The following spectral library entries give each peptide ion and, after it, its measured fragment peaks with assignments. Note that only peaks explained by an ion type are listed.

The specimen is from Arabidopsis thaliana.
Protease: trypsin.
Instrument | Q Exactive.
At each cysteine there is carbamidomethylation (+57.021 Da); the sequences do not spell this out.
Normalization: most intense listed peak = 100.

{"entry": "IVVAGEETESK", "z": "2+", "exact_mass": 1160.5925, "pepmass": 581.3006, "mz": [84.045, 84.081, 86.097, 102.055, 129.102, 130.086, 143.118, 147.113, 171.113, 185.165, 187.072, 213.159, 234.145, 312.227, 316.114, 345.175, 363.186, 387.151, 464.235, 593.278, 722.312, 779.340, 850.377, 931.427, 949.445, 1048.511], "rel": [5, 12, 100, 2, 10, 3, 9, 10, 6, 91, 4, 71, 13, 3, 3, 3, 5, 3, 13, 6, 2, 27, 37, 3, 39, 3], "ion": ["immonium E-H2O", "immonium K-NH3", "immonium L/I", "immonium E", "y1-H2O", "y1-NH3", "internal VA-CO", "y1", "internal VA", "a2", "internal GE", "b2", "y2", "b3", "internal GEE", "y3-H2O", "y3", "internal AGEE", "y4", "y5", "y6", "y7", "y8", "y9-H2O", "y9", "y10"]}
How sure: strong, 90%

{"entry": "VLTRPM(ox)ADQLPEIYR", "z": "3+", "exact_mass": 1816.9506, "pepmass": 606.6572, "mz": [136.076, 175.119, 183.149, 185.164, 199.107, 211.145, 213.159, 227.103, 284.185, 321.156, 339.185, 451.269, 580.308, 677.360, 771.407, 790.440, 803.402, 836.460, 900.459, 918.504, 964.520, 1028.520], "rel": [9, 17, 6, 19, 1, 3, 4, 10, 31, 2, 13, 10, 14, 100, 18, 8, 15, 9, 18, 6, 8, 19], "ion": ["immonium Y", "y1", "internal LP-CO", "a2", "internal PE-CO", "internal LP", "b2", "internal PE", "b5^2+", "y2-NH3", "y5^2+", "y3", "y4", "y5", "y13-CH4SO^2+", "y6", "y13^2+", "b8-CH4SO", "b8", "y7", "b9-CH4SO", "b9"]}
How sure: very strong, 99%

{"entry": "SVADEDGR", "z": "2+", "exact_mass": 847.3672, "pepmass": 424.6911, "mz": [60.045, 72.082, 112.087, 158.093, 159.113, 175.119, 187.108, 215.113, 232.140, 240.134, 476.207, 591.233, 662.273], "rel": [4, 16, 2, 2, 100, 3, 17, 2, 26, 2, 11, 6, 34], "ion": ["a1", "immonium V", "immonium R-NH3", "y1-NH3", "a2", "y1", "b2", "y2-NH3", "y2", "b3-H2O", "y4", "y5", "y6"]}
How sure: very strong, 99%

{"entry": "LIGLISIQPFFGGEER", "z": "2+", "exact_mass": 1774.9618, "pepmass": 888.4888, "mz": [175.118, 199.180, 227.175, 284.196, 304.163, 369.285, 397.280, 938.435, 1066.493, 1179.582, 1266.609, 1379.700, 1549.789], "rel": [19, 33, 28, 74, 8, 24, 30, 100, 39, 21, 85, 39, 12], "ion": ["y1", "a2", "b2", "b3", "y2", "a4", "b4", "y8", "y9", "y10", "y11", "y12", "y14"]}
How sure: very strong, 99%